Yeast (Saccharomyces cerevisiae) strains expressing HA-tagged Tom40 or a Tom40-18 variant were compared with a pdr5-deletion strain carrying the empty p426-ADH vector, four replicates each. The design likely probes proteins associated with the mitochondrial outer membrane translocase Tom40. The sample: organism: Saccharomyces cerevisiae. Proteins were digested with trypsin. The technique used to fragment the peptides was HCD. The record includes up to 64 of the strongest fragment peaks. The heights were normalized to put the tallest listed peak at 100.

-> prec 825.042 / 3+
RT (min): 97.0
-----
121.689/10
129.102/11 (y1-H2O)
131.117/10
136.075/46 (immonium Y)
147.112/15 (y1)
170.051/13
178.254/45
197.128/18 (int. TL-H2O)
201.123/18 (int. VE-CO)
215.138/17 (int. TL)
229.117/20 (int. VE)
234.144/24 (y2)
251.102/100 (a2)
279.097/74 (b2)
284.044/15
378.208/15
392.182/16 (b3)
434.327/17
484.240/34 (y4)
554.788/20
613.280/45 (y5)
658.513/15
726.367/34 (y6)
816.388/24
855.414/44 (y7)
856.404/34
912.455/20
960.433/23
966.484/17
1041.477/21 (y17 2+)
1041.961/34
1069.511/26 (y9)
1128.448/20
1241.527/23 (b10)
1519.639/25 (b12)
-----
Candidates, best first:
  DYLYTLHDYGYDVEIESYSK (99%)
Modified residues: none
Chemical formula: C114H157N23O39
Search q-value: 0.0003
Order taken from the database: D1-Y2, Y4-G10, S17-Y18